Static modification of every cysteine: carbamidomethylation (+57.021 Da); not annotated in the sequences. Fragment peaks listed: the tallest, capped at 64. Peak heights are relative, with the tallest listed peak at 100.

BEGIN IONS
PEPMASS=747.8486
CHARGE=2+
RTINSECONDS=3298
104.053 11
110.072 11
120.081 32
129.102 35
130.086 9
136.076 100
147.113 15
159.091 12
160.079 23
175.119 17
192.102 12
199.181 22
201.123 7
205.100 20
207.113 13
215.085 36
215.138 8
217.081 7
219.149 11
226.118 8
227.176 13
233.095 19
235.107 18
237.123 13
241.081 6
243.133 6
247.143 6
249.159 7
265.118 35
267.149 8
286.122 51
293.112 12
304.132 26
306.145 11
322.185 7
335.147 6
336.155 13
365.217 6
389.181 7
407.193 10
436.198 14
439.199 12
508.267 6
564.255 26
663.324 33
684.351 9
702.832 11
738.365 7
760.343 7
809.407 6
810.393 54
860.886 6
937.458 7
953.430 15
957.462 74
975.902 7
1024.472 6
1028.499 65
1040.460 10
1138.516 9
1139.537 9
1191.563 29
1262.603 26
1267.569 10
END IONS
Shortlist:
1) MTAYAFFVQTCR, 0.99
Molecular formula: C67H99N17O18S2
Monoisotopic mass: 1493.6795 Da
Mass error: +2.1 ppm
Cleavages seen: 10 of 11
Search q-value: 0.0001
Protein match: HMG box domain-containing protein (PSYICH_LOCUS7776, A0A9P0GC46)
Taxon: Psylliodes chrysocephalus
Measured neutral mass: 1493.683 Da
Ion assignments: {"136.076": "imm Y", "957.462": "y7", "1028.499": "y8", "810.393": "y6", "286.122": "b3-18", "215.085": "b2-18", "663.324": "y5", "120.081": "imm F", "1191.563": "y9", "1262.603": "y10", "564.255": "y4", "304.132": "b3", "205.100": "a2", "233.095": "b2", "235.107": "int AY", "175.119": "y1", "436.198": "y3", "336.155": "int TAY", "207.113": "int AY-28", "219.149": "int FV-28", "104.053": "imm M", "306.145": "int AYA", "407.193": "int TAYA", "247.143": "int FV", "335.147": "y2"}

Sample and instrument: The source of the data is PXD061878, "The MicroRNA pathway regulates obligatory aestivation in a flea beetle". Source organism: Psylliodes chrysocephalus. The sample: material: whole body, adult females (pool of 4). Digestion protease: trypsin. Setup: Q Exactive, HCD.